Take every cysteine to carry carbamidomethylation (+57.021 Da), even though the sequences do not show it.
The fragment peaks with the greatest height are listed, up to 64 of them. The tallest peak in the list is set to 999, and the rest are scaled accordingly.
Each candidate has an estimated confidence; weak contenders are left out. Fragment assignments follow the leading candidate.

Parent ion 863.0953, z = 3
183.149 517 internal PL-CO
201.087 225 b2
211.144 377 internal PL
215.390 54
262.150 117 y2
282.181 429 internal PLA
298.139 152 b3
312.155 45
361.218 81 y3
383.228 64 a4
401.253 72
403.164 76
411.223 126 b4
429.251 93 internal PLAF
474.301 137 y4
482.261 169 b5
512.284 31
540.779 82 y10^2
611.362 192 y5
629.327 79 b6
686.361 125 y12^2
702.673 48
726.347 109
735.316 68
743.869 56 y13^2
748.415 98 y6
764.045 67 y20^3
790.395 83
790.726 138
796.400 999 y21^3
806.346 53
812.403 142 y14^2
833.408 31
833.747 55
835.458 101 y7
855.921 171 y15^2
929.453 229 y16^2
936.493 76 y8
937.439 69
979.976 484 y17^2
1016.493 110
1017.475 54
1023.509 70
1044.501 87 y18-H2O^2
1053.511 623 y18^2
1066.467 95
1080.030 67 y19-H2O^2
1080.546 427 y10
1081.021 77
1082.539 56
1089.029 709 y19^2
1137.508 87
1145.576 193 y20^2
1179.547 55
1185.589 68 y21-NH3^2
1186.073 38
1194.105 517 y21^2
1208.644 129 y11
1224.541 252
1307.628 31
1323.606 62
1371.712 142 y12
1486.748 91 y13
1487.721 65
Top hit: AEPLAFTFSHDYKGSTSHHLVSR
Confidence: 0.99
PTMs: none; Theoretical neutral mass: 2586.2615 Da; Precursor error: +1.0 ppm; Matched intensity: 81%; Bond coverage: 19 of 22; Protein's organism: Homo sapiens; Precursor neutral mass: 2586.264 Da
Apparently also in the isolation window: IECVSAETTEDCIAK, charge 2, m/z 863.39; its peaks: b3 403.164, y9 1066.467, y10 1137.508, y11 1224.541, y12 1323.606

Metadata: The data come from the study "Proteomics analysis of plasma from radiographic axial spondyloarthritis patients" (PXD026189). Derived from Homo sapiens. The sample: material: depleted plasma; treatment: adalimumab; clinical group: axial spondyloarthritis, responder. Enzymatic digestion was performed using trypsin. MS/MS acquired on Q Exactive HF.